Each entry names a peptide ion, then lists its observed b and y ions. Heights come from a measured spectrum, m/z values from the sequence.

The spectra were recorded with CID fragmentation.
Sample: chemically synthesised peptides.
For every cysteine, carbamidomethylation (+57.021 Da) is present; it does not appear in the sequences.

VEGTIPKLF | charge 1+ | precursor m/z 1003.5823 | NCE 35
279.17(1) [y2]
286.14(3) [b3]
387.19(6) [b4]
407.27(27) [y3]
500.27(42) [b5]
504.32(999) [y4]
597.32(7) [b6]
617.40(35) [y5]
718.45(10) [y6]
725.42(60) [b7]
775.47(183) [y7]
838.50(680) [b8]
904.51(9) [y8]

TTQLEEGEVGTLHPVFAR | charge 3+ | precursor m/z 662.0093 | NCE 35
197.12(2) [y3^2]
203.10(24) [b2]
246.16(8) [y2]
246.65(8) [y4^2]
295.18(6) [y5^2]
331.16(59) [b3]
363.71(48) [y6^2]
393.22(10) [y3]
420.25(17) [y7^2]
444.25(128) [b4]
470.77(83) [y8^2]
492.29(22) [y4]
499.28(183) [y9^2]
548.82(94) [y10^2]
573.29(91) [b5]
589.35(269) [y5]
613.34(60) [y11^2]
641.85(999) [y12^2]
698.34(41) [b13^2]
702.33(70) [b6]
706.37(526) [y13^2]
726.40(44) [y6]
759.35(21) [b7]
770.89(762) [y14^2]
796.40(14) [b15^2]
827.43(779) [y15^2]
839.49(20) [y7]
869.94(18) [b16^2]
888.39(27) [b8]
891.46(589) [y16^2]
905.45(16) [b17^2]
940.54(11) [y8]
987.46(31) [b9]
997.56(15) [y9]
1044.48(24) [b10]
1096.63(8) [y10]
1145.53(2) [b11]
1225.67(3) [y11]
1258.62(2) [b12]

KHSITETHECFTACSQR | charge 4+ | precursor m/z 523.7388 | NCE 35
175.12(27) [y1]
177.10(2) [b3^2]
266.48(33) [b7^3]
275.62(181) [y4^2]
284.17(11) [b5^2]
303.18(43) [y2]
311.14(66) [y5^2]
312.16(7) [b8^3]
348.69(4) [b6^2]
353.19(13) [b3]
355.18(17) [b9^3]
361.67(29) [y6^2]
390.21(270) [y3]
399.21(19) [b7^2]
408.52(25) [b10^3]
435.20(7) [y7^2]
457.54(49) [b11^3]
466.20(38) [y11^3]
466.28(38) [b4]
491.23(435) [b12^3]
509.21(999) [y12^3]
514.91(473) [b13^3]
515.22(485) [y8^2]
532.26(28) [b9^2]
542.89(51) [y13^3]
550.24(480) [y4]
567.32(15) [b5]
568.25(127) [b14^3]
579.74(8) [y9^2]
597.26(5) [b15^3]
612.28(25) [b10^2]
621.28(205) [y5]
648.27(65) [y10^2]
655.28(96) [y16^3]
685.81(149) [b11^2]
698.79(79) [y11^2]
722.33(54) [y6]
736.34(263) [b12^2]
763.31(93) [y12^2]
771.85(445) [b13^2]
797.42(4) [b7]
813.84(9) [y13^2]
851.87(33) [b14^2]
869.39(3) [y7]
870.38(3) [y14^2]
934.47(3) [b8]
1063.52(2) [b9]

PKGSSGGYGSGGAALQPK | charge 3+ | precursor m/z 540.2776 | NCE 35
226.15(161) [b2]
229.12(11) [b5^2]
243.16(6) [y4^2]
244.17(391) [y2]
278.68(37) [y5^2]
283.18(17) [b3]
286.15(3) [b7^2]
314.19(69) [y6^2]
342.71(38) [y7^2]
367.68(59) [b8^2]
370.21(54) [b4]
371.22(54) [y8^2]
372.22(214) [y3]
396.19(47) [b9^2]
414.73(91) [y9^2]
439.70(211) [b10^2]
443.24(65) [y10^2]
457.24(43) [b5]
468.21(129) [b11^2]
485.31(686) [y4]
496.73(103) [b12^2]
514.26(184) [b6]
524.77(82) [y11^2]
532.24(212) [b13^2]
556.35(999) [y5]
567.76(165) [b14^2]
571.28(101) [b7]
581.80(4) [y13^2]
624.30(187) [b15^2]
625.31(34) [y14^2]
627.38(296) [y6]
684.40(585) [y7]
688.33(513) [b16^2]
697.34(60) [y16^2]
734.35(315) [b8]
741.43(598) [y8]
761.39(20) [y17^2]
791.37(197) [b9]
828.46(125) [y9]
878.40(117) [b10]
885.48(170) [y10]
935.42(61) [b11]
992.44(41) [b12]
1048.54(5) [y11]
1063.48(23) [b13]
1105.56(1) [y12]
1134.52(4) [b14]
1162.59(1) [y13]
1249.62(1) [y14]
1375.66(1) [b16]

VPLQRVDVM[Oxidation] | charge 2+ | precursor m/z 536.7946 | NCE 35
166.05(58) [y1]
197.13(27) [b2]
265.12(61) [y2]
297.69(2) [b5^2]
310.21(14) [b3]
318.16(1) [y5^2]
347.22(1) [b6^2]
380.15(19) [y3]
382.19(16) [y6^2]
404.74(62) [b7^2]
438.73(63) [y7^2]
454.27(27) [b8^2]
479.22(24) [y4]
487.26(999) [y8^2]
594.37(41) [b5]
635.32(71) [y5]
693.44(44) [b6]
763.38(121) [y6]
808.47(129) [b7]
876.46(140) [y7]
907.54(114) [b8]
973.51(37) [y8]

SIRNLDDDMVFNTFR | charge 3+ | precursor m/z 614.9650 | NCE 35
175.12(33) [y1]
179.12(14) [b3^2]
201.12(37) [b2]
212.12(22) [y3^2]
269.14(19) [y4^2]
322.19(90) [y2]
342.68(126) [y5^2]
350.19(16) [b6^2]
357.22(52) [b3]
392.21(180) [y6^2]
423.24(118) [y3]
457.73(36) [y7^2]
465.22(66) [b8^2]
471.27(76) [b4]
515.24(91) [y8^2]
537.28(340) [y4]
580.27(982) [b10^2]
584.35(189) [b5]
630.27(32) [y10^2]
653.81(333) [b11^2]
684.35(999) [y5]
686.81(90) [y11^2]
699.38(62) [b6]
710.83(88) [b12^2]
783.41(407) [y6]
814.41(54) [b7]
821.89(84) [y13^2]
834.89(105) [b14^2]
878.43(36) [y14^2]
914.46(26) [y7]
929.43(113) [b8]
1029.48(29) [y8]
1060.47(196) [b9]
1144.51(6) [y9]
1159.54(79) [b10]

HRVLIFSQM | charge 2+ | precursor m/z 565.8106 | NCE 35
278.12(96) [y2]
294.17(91) [b2]
310.21(18) [b5^2]
365.15(150) [y3]
383.74(98) [b6^2]
393.24(38) [b3]
427.26(140) [b7^2]
491.29(999) [b8^2]
497.28(21) [y8^2]
506.32(200) [b4]
512.22(293) [y4]
619.40(597) [b5]
625.30(119) [y5]
738.39(39) [y6]
766.47(458) [b6]
837.45(162) [y7]
853.50(165) [b7]
981.56(133) [b8]
993.55(15) [y8]

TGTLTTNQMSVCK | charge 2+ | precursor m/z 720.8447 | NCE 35
260.12(66) [b3]
307.14(282) [y2]
373.21(60) [b4]
406.21(135) [y3]
433.70(2) [y7^2]
474.26(61) [b5]
484.22(11) [y8^2]
493.24(520) [y4]
534.74(49) [y9^2]
575.30(38) [b6]
591.29(159) [y10^2]
624.28(351) [y5]
641.81(122) [y11^2]
670.32(45) [y12^2]
752.34(188) [y6]
817.41(55) [b8]
866.39(471) [y7]
948.45(145) [b9]
967.43(839) [y8]
1035.48(53) [b10]
1068.48(999) [y9]
1134.55(103) [b11]
1181.57(158) [y10]
1282.61(11) [y11]
1294.58(88) [b12]

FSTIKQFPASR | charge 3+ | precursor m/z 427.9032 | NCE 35
131.58(2) [y2^2]
167.10(3) [y3^2]
175.12(47) [y1]
215.62(388) [y4^2]
235.11(156) [b2]
262.15(51) [y2]
289.16(67) [y5^2]
289.17(67) [b5^2]
333.19(166) [y3]
336.16(11) [b3]
353.19(52) [y6^2]
353.20(52) [b6^2]
417.24(169) [y7^2]
430.24(11) [y4]
449.24(20) [b4]
473.78(136) [y8^2]
475.26(52) [b8^2]
510.78(25) [b9^2]
524.30(999) [y9^2]
554.30(5) [b10^2]
567.82(328) [y10^2]
577.31(76) [y5]
577.33(76) [b5]
705.37(104) [y6]
705.39(104) [b6]
833.46(3) [y7]
852.46(127) [b7]

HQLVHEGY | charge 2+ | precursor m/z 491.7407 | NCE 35
182.08(436) [y1]
239.10(149) [y2]
253.11(28) [y4^2]
266.12(104) [b2]
308.17(225) [b5^2]
368.15(44) [y3]
372.69(731) [b6^2]
379.21(77) [b3]
401.20(999) [b7^2]
478.28(175) [b4]
505.20(85) [y4]
604.27(71) [y5]
615.34(293) [b5]
717.36(217) [y6]
744.38(112) [b6]
801.40(287) [b7]
845.42(94) [y7]